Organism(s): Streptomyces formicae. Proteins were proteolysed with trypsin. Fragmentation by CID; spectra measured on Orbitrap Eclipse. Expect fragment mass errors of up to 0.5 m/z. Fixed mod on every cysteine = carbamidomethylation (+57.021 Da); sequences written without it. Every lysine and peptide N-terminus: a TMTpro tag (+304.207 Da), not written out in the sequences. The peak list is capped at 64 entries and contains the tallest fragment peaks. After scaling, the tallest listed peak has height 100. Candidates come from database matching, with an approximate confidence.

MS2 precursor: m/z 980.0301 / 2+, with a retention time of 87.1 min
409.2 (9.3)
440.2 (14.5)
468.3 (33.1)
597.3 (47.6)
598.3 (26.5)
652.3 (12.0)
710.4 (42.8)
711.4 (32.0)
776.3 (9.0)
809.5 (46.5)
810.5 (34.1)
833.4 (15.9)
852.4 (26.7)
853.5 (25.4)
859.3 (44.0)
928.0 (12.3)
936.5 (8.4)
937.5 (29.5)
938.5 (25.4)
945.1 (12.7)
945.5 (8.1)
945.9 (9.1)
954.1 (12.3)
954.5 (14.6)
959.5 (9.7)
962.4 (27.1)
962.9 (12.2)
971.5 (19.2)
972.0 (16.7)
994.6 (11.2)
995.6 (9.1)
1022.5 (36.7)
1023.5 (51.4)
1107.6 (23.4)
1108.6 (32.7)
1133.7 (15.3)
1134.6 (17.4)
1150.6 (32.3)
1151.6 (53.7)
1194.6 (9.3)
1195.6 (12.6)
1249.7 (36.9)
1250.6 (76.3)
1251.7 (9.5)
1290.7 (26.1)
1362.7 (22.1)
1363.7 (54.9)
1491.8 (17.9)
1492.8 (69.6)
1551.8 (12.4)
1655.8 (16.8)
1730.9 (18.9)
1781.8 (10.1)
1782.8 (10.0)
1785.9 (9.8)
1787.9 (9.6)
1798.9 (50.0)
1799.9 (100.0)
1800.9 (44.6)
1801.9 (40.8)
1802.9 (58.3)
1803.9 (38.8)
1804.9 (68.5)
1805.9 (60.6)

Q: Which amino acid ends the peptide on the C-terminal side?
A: Arginine [R].

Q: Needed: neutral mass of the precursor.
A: With 1.00728 as the proton mass, (m/z − 1.00728) × 2 = 1958.046 Da.

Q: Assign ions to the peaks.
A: y(3) (409.2), y(5) (652.3), y(7) (852.4), y(9) (1022.5), y(10) (1150.6), y(11) (1249.7), y(12) (1362.7), y(13) (1491.8), b(1) (468.3), b(2) (597.3), b(3) (710.4), b(4) (809.5), b(5) (937.5), b(6) (994.6), b(7) (1107.6), b(8) (1194.6), b(9)-NH3 (1290.7), a(1) (440.2), p-NH3²⁺ (972.0)

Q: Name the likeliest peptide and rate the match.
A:
#1 YEIVQGLSINEFSR (secure)

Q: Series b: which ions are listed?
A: b1, b2, b3, b4, b5, b6, b7 and b8.